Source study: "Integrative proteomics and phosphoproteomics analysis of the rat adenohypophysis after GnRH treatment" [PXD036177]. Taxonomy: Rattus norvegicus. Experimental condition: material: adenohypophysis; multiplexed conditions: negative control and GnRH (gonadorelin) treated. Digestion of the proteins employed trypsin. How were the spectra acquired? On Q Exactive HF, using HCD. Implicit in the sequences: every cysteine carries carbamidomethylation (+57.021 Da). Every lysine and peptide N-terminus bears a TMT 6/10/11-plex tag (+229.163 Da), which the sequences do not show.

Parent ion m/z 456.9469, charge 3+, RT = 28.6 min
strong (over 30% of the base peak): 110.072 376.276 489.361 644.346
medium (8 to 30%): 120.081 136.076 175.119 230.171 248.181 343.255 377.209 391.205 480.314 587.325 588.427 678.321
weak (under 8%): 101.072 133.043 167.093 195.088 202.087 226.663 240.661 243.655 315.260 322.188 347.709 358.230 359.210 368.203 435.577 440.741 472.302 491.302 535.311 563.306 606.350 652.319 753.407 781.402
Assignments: [(110.072, "imm. H"), (489.361, "y(2)"), (376.276, "y(1)"), (644.346, "b(4)"), (230.171, "cleaved tag"), (588.427, "y(3)"), (391.205, "b(5)²⁺"), (587.325, "b(3)"), (195.088, "int GH"), (781.402, "b(5)"), (359.210, "b(1)"), (167.093, "int GH-CO"), (472.302, "b(2)"), (753.407, "a(5)"), (440.741, "b(6)²⁺")]
Suggested sequence: ELDGHVLK
Probability: 99%
Modifications: only the fixed ones | Cleavages seen: 7 of 7 | Measured neutral mass: 1367.819 Da